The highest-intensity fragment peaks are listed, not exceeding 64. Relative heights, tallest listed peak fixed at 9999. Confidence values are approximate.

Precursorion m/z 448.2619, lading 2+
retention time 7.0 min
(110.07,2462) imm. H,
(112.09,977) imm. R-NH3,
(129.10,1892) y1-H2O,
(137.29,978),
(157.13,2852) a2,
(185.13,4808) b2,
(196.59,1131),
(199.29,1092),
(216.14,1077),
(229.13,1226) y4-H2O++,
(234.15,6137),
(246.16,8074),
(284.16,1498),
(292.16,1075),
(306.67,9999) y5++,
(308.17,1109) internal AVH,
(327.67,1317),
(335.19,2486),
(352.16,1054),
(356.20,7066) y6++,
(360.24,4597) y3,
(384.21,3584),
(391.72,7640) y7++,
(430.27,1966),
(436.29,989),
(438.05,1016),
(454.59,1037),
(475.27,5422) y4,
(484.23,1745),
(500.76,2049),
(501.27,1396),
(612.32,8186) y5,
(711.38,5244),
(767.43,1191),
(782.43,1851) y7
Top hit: LAVHDGRK
How sure: 0.50
Other candidates: IAVHDGRK [0.50]
I/L variants: identical fragment masses.
Neutral mass: 894.509 Da

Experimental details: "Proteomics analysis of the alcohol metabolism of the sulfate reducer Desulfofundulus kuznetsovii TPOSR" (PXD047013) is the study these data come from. Sample from Desulfofundulus sp. TPOSR. Conditions of this sample: strain: TPOSR (DSM 110707); genome: GCF_011393055.1; material: cells; treatment: lactate (20 mM) as electron donor; time: mid-exponential phase. Protease for the digest: trypsin. How were the spectra acquired? On Orbitrap Exploris 480, using HCD.